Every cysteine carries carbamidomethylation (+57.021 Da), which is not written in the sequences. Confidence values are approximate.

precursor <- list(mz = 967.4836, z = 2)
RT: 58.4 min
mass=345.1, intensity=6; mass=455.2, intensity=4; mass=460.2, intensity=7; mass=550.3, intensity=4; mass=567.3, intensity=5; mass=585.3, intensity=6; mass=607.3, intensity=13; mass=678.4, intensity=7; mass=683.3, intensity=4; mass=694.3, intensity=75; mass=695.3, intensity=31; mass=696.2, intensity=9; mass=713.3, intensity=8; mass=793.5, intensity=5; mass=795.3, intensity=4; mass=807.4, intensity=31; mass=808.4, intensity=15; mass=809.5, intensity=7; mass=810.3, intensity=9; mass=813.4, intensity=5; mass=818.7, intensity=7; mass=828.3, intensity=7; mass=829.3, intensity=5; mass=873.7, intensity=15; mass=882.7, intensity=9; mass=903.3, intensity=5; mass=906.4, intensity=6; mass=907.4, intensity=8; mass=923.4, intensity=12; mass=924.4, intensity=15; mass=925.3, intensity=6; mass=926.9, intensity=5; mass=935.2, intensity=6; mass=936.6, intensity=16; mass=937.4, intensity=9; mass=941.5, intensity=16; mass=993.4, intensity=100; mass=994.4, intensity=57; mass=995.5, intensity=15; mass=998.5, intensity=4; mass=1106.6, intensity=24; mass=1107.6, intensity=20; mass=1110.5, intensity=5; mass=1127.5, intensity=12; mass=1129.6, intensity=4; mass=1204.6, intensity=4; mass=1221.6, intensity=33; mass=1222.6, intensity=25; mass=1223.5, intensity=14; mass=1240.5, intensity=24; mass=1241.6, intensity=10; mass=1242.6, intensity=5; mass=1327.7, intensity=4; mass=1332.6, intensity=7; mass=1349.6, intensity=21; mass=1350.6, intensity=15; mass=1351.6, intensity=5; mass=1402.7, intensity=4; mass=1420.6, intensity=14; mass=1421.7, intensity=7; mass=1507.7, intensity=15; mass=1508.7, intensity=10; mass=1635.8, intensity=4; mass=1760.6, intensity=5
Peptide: GLQQSAQDIGEISFDAVR (99%)
Mods: none
Monoisotopic mass: 1932.9541 Da
Share of listed intensity explained: 79%
Source protein: Inosine-5'-monophosphate dehydrogenase (TCDM_09871, V5BDG8)
Species: Trypanosoma cruzi
Measured neutral mass: 1932.953 Da
Order taken from the database: G1-L2, A16-R18
Interpreted peaks:
mass=345.1, intensity=6, ion=y3; mass=455.2, intensity=4, ion=n/a; mass=460.2, intensity=7, ion=y4; mass=550.3, intensity=4, ion=n/a; mass=567.3, intensity=5, ion=b6-H2O; mass=585.3, intensity=6, ion=b6; mass=607.3, intensity=13, ion=y5; mass=678.4, intensity=7, ion=n/a; mass=683.3, intensity=4, ion=n/a; mass=694.3, intensity=75, ion=y6; mass=695.3, intensity=31, ion=y6 isotope; mass=696.2, intensity=9, ion=n/a; mass=713.3, intensity=8, ion=b7; mass=793.5, intensity=5, ion=n/a; mass=795.3, intensity=4, ion=n/a; mass=807.4, intensity=31, ion=y7; mass=808.4, intensity=15, ion=y7 isotope; mass=809.5, intensity=7, ion=n/a; mass=810.3, intensity=9, ion=b8-H2O; mass=813.4, intensity=5, ion=n/a; mass=818.7, intensity=7, ion=n/a; mass=828.3, intensity=7, ion=b8; mass=829.3, intensity=5, ion=n/a; mass=873.7, intensity=15, ion=n/a; mass=882.7, intensity=9, ion=y16++; mass=903.3, intensity=5, ion=n/a; mass=906.4, intensity=6, ion=n/a; mass=907.4, intensity=8, ion=n/a; mass=923.4, intensity=12, ion=b9-H2O; mass=924.4, intensity=15, ion=b9-NH3; mass=925.3, intensity=6, ion=b9-NH3 isotope; mass=926.9, intensity=5, ion=n/a; mass=935.2, intensity=6, ion=n/a; mass=936.6, intensity=16, ion=y8; mass=937.4, intensity=9, ion=y8 isotope; mass=941.5, intensity=16, ion=b9; mass=993.4, intensity=100, ion=y9; mass=994.4, intensity=57, ion=y9 isotope; mass=995.5, intensity=15, ion=n/a; mass=998.5, intensity=4, ion=b10; mass=1106.6, intensity=24, ion=y10; mass=1107.6, intensity=20, ion=y10 isotope; mass=1110.5, intensity=5, ion=b11-NH3; mass=1127.5, intensity=12, ion=b11; mass=1129.6, intensity=4, ion=n/a; mass=1204.6, intensity=4, ion=y11-NH3; mass=1221.6, intensity=33, ion=y11; mass=1222.6, intensity=25, ion=n/a; mass=1223.5, intensity=14, ion=n/a; mass=1240.5, intensity=24, ion=b12; mass=1241.6, intensity=10, ion=b12 isotope; mass=1242.6, intensity=5, ion=n/a; mass=1327.7, intensity=4, ion=b13; mass=1332.6, intensity=7, ion=y12-NH3; mass=1349.6, intensity=21, ion=y12; mass=1350.6, intensity=15, ion=y12 isotope; mass=1351.6, intensity=5, ion=n/a; mass=1402.7, intensity=4, ion=y13-H2O; mass=1420.6, intensity=14, ion=y13; mass=1421.7, intensity=7, ion=y13 isotope; mass=1507.7, intensity=15, ion=y14; mass=1508.7, intensity=10, ion=y14 isotope; mass=1635.8, intensity=4, ion=y15; mass=1760.6, intensity=5, ion=n/a

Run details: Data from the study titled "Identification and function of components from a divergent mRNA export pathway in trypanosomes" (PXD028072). Source species: Trypanosoma cruzi Dm28c. Sample details: strain: Dm28c; treatment: pull-down bait TcSub2. The proteins underwent trypsin digestion. The mass spectrometer was LTQ Orbitrap XL ETD. Fragment tolerance: 0.5 m/z.